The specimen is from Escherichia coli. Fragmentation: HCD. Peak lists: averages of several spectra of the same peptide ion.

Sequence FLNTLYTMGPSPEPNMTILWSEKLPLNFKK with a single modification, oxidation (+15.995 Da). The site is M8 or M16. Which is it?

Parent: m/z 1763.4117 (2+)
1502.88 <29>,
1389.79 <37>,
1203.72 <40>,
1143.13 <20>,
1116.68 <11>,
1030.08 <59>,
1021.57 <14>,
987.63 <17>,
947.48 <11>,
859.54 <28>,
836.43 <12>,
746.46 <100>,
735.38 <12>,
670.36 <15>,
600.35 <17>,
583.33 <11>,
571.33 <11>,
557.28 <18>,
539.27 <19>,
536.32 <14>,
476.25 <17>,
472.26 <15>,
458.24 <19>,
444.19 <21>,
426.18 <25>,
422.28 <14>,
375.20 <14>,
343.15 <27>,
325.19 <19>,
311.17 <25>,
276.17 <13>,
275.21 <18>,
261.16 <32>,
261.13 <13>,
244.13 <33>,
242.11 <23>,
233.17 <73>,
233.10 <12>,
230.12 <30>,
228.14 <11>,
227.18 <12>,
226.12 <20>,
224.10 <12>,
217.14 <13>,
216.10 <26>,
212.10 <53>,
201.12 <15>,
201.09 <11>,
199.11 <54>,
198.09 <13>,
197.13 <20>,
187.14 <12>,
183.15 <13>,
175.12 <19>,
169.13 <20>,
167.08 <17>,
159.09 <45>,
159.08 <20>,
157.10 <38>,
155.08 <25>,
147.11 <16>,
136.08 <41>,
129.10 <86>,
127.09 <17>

It is M8, and not M16, that fits y17^2 at 1030.08 and y19^2 at 1143.13. M8 carries the modification: FLNTLYTM(+15.99)GPSPEPNMTILWSEKLPLNFKK.

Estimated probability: 0.98
Peak assignments:
| m/z | ion |
|---|---|
| 147.11 | y1 +K |
| 275.21 | y2 +K |
| 422.28 | y3 +F |
| 536.32 | y4 +N |
| 746.46 | y6 +PL |
| 859.54 | y7 +L |
| 987.63 | y8 +K |
| 1116.68 | y9 +E |
| 1203.72 | y10 +S |
| 1389.79 | y11 +W |
| 1502.88 | y12 +L |
| 1030.08 | y17^2 |
| 1143.13 | y19^2 +PE |
| 261.16 | b2 +FL |
| 375.20 | b3 +N |
| 476.25 | b4 +T |
| 129.10 | y1-18 |
| 1021.57 | y17-17^2 |
| 458.24 | b4-18 |
| 571.33 | b5-18 |
| 836.43 | b7-17 |
| 233.17 | a2 |
| 127.09 | GP-28 internal |
| 155.08 | GP internal |
| 198.09 | NT-18 internal |
| 212.10 | PN internal |
| 216.10 | NT internal |
| 224.10 | GPS-18 internal |
| 227.18 | IL internal |
| 228.14 | LN internal |
| 233.10 | MT internal |
| 242.11 | GPS internal |
| 276.17 | FK internal |
| 325.19 | PLN internal |
| 343.15 | PNM internal |
| 444.19 | PNMT internal |
| 472.26 | PLNF internal |
| 557.28 | PNMTI internal |
| 600.35 | PLNFK internal |
| 670.36 | PNMTIL internal |
| 136.08 | immonium Y |
| 159.09 | immonium W |